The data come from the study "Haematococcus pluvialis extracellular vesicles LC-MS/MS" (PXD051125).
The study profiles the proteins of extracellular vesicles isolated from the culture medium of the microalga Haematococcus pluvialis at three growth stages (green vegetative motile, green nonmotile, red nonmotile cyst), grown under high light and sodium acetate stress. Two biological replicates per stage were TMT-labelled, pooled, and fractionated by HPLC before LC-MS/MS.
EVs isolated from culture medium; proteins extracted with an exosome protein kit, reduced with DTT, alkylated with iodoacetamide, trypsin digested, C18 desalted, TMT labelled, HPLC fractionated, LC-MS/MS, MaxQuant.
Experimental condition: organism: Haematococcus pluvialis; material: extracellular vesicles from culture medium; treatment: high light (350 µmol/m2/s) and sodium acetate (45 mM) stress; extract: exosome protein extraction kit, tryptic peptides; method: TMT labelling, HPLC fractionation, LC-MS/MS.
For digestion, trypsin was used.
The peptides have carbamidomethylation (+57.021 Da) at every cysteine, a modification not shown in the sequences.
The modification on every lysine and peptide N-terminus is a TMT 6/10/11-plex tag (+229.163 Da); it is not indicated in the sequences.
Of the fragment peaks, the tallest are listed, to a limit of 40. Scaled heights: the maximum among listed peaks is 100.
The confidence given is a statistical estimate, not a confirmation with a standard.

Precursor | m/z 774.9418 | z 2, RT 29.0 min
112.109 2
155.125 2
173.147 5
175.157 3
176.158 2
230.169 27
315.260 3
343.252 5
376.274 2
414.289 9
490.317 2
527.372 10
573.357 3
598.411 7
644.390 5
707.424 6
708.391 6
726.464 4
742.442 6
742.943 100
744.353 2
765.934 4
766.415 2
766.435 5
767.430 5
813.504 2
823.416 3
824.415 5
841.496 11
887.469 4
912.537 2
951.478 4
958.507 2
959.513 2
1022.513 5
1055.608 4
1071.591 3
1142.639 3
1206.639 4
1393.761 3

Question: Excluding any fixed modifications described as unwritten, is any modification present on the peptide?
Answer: Yes, the peptide bears oxidation on M8.

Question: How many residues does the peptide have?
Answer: It has 10 residues.

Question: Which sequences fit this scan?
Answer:
1. IALAQDAM[Oxidation]NK	near certain

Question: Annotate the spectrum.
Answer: 742.943 parent-CH4SO^2+, 230.169 tag ion, 841.496 b6, 527.372 b3, 414.289 b2, 598.411 b4, 708.391 y4, 644.390 y4-CH4SO, 1022.513 y7, 766.435 parent-NH3^2+, 343.252 b1, 726.464 b5, 1206.639 y9, 951.478 y6, 765.934 parent-H2O^2+, 573.357 y3-CH4SO, 315.260 a1, 1071.591 y8-CH4SO, 1142.639 y9-CH4SO, 823.416 y5, 912.537 b7, 490.317 y2, 376.274 y1, 958.507 y7-CH4SO, 813.504 a6

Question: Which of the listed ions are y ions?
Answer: y1, y2, y4, y5, y6, y7 and y9.

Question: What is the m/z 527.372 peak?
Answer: The peak at m/z 527.372 belongs to b3, i.e. the first 3 residues (IAL), charge 1+.

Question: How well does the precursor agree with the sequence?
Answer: The theoretical value, m/z 774.9446, yields a relative error of -3.7 ppm.